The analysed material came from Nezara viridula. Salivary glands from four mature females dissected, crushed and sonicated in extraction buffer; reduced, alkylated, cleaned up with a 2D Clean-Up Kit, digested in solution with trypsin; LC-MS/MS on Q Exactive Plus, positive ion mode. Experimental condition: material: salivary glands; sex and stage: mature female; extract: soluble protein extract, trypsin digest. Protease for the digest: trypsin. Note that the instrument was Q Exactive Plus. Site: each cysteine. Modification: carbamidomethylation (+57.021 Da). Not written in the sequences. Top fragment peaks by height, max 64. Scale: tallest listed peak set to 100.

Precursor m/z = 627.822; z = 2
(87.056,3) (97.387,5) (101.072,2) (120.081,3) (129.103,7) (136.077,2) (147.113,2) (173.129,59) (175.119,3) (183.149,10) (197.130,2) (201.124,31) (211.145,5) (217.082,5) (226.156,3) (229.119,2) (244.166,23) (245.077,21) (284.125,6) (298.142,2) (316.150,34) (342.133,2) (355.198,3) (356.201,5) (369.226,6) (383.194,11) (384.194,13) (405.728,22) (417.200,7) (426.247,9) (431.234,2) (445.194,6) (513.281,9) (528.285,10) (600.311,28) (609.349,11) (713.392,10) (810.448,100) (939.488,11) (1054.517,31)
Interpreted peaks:
175.119	y1 +R
369.226	y3 +PP
426.247	y4 +G
513.281	y5 +S
600.311	y6 +S
713.392	y7 +I
810.448	y8 +P
405.728	y8++
939.488	y9 +E
1054.517	y10 +D
201.124	b2 +SL
316.150	b3 +D
445.194	b4 +E
298.142	b3-H2O
173.129	a2
417.200	a4
183.149	PI-CO internal
211.145	PI internal
217.082	DE-CO internal
229.119	LD internal
245.077	DE internal
342.133	DEP internal
Sequence: SLDEPISSGPPR - 99%
Formula: C53H87N15O20 | Theoretical neutral mass: 1253.6252 Da | Intensity explained: 79% | Backbone bonds with an ion: 9 of 11 | Taxon: Nezara viridula | Observed mass: 1253.629 Da